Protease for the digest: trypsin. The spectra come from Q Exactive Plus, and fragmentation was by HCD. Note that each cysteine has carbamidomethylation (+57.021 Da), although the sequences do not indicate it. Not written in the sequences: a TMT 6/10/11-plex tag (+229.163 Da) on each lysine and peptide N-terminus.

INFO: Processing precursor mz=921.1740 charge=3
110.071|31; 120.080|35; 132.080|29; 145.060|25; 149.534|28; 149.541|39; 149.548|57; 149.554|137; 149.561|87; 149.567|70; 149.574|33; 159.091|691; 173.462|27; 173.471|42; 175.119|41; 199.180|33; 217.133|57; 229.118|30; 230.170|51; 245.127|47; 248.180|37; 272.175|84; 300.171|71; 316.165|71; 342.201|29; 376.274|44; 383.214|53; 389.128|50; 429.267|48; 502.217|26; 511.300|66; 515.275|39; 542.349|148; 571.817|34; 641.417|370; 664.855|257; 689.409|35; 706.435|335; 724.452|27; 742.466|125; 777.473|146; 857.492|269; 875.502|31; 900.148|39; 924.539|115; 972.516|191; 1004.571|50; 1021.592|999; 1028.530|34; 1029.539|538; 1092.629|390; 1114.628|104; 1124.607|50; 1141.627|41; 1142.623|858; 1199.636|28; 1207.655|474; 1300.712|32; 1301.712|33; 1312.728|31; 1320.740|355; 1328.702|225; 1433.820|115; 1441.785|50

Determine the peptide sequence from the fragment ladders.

Precursor: m/z 921.1740; charge: 3+; neutral mass: 2760.500 Da.

The y ladder begins at 19.018 (water plus a proton) and is read from the C-terminus:
y1 175.119: +156.101 = R
y3 383.214: +208.095 = possibly A + H (order not shown)
y 706.435: +323.221 = an unassigned stretch
y 777.473: +71.038 = A
y 924.539: +147.066 = F
y 1021.592: +97.053 = P
y 1092.629: +71.037 = A
y 1207.655: +115.026 = D
y 1320.740: +113.085 = L/I
y 1433.820: +113.080 = L/I
Interval from the last y ion to the full peptide (MH+): 1327.69 = an unassigned stretch

Take a proton (1.007) as the start and read the b series from the N-terminus:
b 429.267: +428.260 = possibly A + Q, after taking off the terminal +229.16 (order not shown)
b 542.349: +113.082 = L/I
b 641.417: +99.068 = V
b 742.466: +101.049 = T
b 857.492: +115.026 = D
b 972.516: +115.024 = maybe D
b 1029.539: +57.023 = G
b 1142.623: +113.084 = L/I
b 1328.702: +186.079 = W
b 1441.785: +113.083 = L/I

These singly charged ions give only part of the sequence: [gap 428.260]LVTD[gap 115.024]GLWLLDAPFA[gap 323.221][gap 208.095]R. Mass does not tell L from I, so L stands for either.

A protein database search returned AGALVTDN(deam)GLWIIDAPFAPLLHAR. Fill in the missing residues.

Gap 428.260 -> (tmt)-AGA (428.259)
Gap 115.024 -> N(deam) (115.027)
Gap 323.221 -> PLL (323.221)
Gap 208.095 -> HA (208.096)
Whole peptide: calculated 2760.517 Da, measured 2760.500.

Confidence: 0.99
Fragment matches: imm H (110.071) | imm F (120.080) | imm W (159.091) | y1 (175.119) | internal-PF-CO (217.133) | internal-ID (229.118) | whole tag (230.170) | internal-PF (245.127) | internal-LW-CO (272.175) | internal-LW (300.171) | internal-APF (316.165) | internal-IID (342.201) | y3 (383.214) | internal-TDN(deam)G (389.128) | b3 (429.267) | y9²⁺ (511.300) | b4 (542.349) | b5 (641.417) | y6-NH3 (689.409) | y6 (706.435) | b6-H2O (724.452) | b6 (742.466) | y7 (777.473) | b7 (857.492) | y8 (924.539) | b8 (972.516) | y9-NH3 (1004.571) | y9 (1021.592) | b9 (1029.539) | y10 (1092.629) | a10 (1114.628) | b10-H2O (1124.607) | b10 (1142.623) | y11 (1207.655) | a11 (1300.712) | a11 isotope (1301.712) | y12 (1320.740) | b11 (1328.702) | y13 (1433.820) | b12 (1441.785)